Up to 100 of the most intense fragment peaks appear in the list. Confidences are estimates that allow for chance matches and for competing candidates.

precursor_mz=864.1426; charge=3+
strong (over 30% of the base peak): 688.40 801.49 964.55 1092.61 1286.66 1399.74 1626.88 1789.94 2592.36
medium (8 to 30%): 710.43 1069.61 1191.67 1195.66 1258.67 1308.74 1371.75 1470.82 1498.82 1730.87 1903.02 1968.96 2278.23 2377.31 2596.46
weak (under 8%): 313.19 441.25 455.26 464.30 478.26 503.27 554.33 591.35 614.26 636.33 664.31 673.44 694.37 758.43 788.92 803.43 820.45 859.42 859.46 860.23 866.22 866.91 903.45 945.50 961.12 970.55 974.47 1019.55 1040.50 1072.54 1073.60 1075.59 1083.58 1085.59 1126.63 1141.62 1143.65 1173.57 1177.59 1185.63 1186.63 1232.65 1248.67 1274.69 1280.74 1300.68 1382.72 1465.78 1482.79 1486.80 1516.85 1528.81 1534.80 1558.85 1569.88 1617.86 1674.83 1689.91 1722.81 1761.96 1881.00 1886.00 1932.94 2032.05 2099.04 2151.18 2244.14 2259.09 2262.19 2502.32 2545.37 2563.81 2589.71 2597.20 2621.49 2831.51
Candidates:
  VNVQIRPYVGC[+57.0215]LVQYLPLLW[+31.9898]K (prob. 0.85)
Modified residues: carbamidomethylation on C11 and dioxidation on W20; Elemental formula: C122H192N30O30S; Intensity explained: 61%; From protein: Importin-11 (Ipo11, Q8K2V6); Residues: 591-611; Species: Mus musculus
Explained peaks: 313.19 = b3; 441.25 = b4; 455.26 = internal-NVQI; 478.26 = y3; 554.33 = b5; 591.35 = y4; 688.40 = y5; 710.43 = b6; 801.49 = y6; 964.55 = y7; 970.55 = b8; 1069.61 = b9; 1075.59 = y17^2; 1092.61 = y8; 1126.63 = b10; 1191.67 = y9; 1258.67 = a11; 1286.66 = b11; 1371.75 = a12; 1382.72 = b12-NH3; 1399.74 = b12; 1470.82 = a13; 1498.82 = b13; 1626.88 = b14; 1789.94 = b15; 1881.00 = y15; 1886.00 = b16-NH3; 1903.02 = b16; 2278.23 = y18; 2377.31 = y19

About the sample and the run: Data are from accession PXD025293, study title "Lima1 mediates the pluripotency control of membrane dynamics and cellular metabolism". Source species: Mus musculus. Recorded for this sample: treatment: proximity-dependent biotinylation of Lima1 interactors; extract: anti-biotin antibody enrichment of biotinylated peptides. Peptides were generated by digestion with trypsin. Instrument for these spectra: timsTOF Pro. Where isotope peaks gave a fragment's charge, it was converted to its singly charged m/z.